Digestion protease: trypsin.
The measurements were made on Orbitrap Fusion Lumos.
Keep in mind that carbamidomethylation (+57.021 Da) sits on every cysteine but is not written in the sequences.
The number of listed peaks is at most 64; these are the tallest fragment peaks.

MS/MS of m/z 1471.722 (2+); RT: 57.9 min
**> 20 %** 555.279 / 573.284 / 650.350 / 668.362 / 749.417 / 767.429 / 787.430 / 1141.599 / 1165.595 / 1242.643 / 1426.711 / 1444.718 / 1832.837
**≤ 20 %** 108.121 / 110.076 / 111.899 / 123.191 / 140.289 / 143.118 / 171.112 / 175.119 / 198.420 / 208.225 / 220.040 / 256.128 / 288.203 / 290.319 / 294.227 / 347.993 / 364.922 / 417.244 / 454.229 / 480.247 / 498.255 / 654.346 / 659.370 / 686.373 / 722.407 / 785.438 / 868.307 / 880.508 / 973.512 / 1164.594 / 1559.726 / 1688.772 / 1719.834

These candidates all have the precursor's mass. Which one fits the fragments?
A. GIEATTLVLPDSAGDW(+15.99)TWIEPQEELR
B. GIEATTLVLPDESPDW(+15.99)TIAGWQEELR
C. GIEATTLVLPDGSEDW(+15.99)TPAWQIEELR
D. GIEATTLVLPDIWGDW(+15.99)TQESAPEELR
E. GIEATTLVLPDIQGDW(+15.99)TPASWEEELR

C. The b and y ion matches total 8 for A, 8 for B, 16 for C, 8 for D and 8 for E.

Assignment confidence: good, 90%
Interpreted peaks:
143.118,a2
171.112,b2
175.119,y1
288.203,y2
417.244,y3
454.229,b5-H2O
555.279,b6-H2O
573.284,b6
659.370,y5
668.362,b7-H2O
686.373,b7
767.429,b8-H2O
785.438,b8
787.430,y6
880.508,b9-H2O
973.512,y7
1141.599,y9
1242.643,y10
1426.711,y11-H2O
1444.718,y11
1559.726,y12
1688.772,y13
1832.837,y15